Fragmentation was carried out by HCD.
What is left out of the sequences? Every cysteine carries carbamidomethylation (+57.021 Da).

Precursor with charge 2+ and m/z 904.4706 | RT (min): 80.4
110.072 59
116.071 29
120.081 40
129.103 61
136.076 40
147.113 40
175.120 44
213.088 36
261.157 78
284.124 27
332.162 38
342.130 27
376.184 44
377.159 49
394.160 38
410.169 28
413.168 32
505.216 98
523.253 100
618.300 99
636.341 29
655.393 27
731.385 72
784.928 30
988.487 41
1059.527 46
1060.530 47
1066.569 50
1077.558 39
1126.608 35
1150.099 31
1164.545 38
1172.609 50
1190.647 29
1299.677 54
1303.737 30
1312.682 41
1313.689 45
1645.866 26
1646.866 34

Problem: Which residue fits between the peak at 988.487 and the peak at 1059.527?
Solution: gap=71.040; residue=alanine (A); residue mass=71.037

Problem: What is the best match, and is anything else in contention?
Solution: [Gln->pyro-Glu]-QQHQLIQEALIFDNK
Estimated probability: 99%
Competing matches: none found

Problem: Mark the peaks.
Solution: y1 147.11 | y2 261.16 | y3 376.18 | y4 523.25 | y5 636.34 | y9 1077.56 | y10 1190.65 | y11 1303.74 | y13^2 784.93 | b3 377.16 | b4 505.22 | b5 618.30 | b6 731.39 | b8 988.49 | b9 1059.53 | b10 1172.61 | y1-H2O 129.10 | y9-NH3 1060.53 | immonium H 110.07 | immonium F 120.08

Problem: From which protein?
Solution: Alpha-actinin-4 (ACTN4, O43707), residues 709 to 723.

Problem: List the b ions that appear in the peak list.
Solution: b3, b4, b5, b6, b8, b9 and b10.

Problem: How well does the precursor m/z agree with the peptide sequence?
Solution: The expected m/z is 904.4705, making the error +0.1 ppm.

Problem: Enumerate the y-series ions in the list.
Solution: y1, y2, y3, y4, y5, y9, y10, y11 and y13.